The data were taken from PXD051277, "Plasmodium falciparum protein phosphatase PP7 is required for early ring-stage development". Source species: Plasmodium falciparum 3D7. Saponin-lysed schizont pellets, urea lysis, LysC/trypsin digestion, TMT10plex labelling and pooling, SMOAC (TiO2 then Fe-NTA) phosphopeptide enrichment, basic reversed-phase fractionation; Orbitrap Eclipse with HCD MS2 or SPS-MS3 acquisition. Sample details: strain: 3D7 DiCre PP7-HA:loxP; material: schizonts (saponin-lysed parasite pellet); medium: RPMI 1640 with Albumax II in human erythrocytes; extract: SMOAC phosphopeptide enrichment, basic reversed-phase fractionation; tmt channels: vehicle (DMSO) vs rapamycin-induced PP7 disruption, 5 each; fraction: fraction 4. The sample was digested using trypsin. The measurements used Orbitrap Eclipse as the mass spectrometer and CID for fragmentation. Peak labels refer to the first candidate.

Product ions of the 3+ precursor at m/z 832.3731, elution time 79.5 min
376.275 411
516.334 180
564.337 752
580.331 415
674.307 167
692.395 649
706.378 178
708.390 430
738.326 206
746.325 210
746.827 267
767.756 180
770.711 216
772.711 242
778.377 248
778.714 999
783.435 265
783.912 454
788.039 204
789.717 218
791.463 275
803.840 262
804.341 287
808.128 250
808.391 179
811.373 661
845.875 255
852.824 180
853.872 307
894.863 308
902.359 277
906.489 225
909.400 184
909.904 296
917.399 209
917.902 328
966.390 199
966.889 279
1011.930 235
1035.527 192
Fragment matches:
376.275	y1+
564.337	y3+
692.395	y4+
791.463	y5+
906.489	y6+
1035.527	y7+
852.824	b11++
902.359	b12++
966.390	b13++
706.378	b4-H3PO4+
746.325	b10-H3PO4++
803.840	b11-H3PO4++
917.399	b13-H3PO4++
746.827	b10-H3PO4++ isotope
804.341	b11-H3PO4++ isotope
917.902	b13-H3PO4++ isotope
966.889	b13++ isotope
First choice: [TMT6plex]-MLS[Phospho]YHM[Oxidation]DEQEDVQGMK[TMT6plex]
P(correct): 85%
Alternatives: none close
Formula: C96[13C]8H166N23[15N]2O37PS3 | Precursor mass error: -0.4 ppm | Matched intensity: 42% | Protein's organism: Plasmodium falciparum